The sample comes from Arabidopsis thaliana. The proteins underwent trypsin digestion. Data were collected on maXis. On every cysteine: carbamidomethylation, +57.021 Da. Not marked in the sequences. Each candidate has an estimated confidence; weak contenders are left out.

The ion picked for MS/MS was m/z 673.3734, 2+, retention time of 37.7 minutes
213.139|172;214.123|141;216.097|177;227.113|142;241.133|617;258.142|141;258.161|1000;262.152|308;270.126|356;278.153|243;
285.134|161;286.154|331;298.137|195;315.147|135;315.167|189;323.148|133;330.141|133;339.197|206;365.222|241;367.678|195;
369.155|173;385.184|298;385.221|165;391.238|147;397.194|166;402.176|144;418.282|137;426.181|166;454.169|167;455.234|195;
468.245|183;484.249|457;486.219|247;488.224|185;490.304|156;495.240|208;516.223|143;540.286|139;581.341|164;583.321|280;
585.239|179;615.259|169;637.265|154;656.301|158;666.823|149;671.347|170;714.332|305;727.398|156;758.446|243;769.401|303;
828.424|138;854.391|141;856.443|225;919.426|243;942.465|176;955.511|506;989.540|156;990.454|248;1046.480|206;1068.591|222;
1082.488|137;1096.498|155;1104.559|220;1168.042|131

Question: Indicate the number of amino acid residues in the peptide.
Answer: 11 amino acid residues.

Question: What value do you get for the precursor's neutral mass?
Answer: 1344.732 Da, calculated as (m/z − 1.00728) × 2.

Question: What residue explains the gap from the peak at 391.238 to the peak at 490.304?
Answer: Gap: 99.066 | Match: valine (V) | Residue mass: 99.068

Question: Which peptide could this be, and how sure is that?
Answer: KIDEQIEVIMK, firm

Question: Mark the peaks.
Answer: [(278.153, "y2"), (391.238, "y3"), (468.245, "b4-H2O"), (490.304, "y4"), (727.398, "b6"), (856.443, "b7"), (955.511, "b8"), (989.540, "y8"), (1068.591, "b9"), (1104.559, "y9")]

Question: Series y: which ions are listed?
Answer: y2, y3, y4, y8 and y9.

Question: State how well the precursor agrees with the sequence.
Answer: Error in ppm: 0.0 (calculated m/z 673.3734).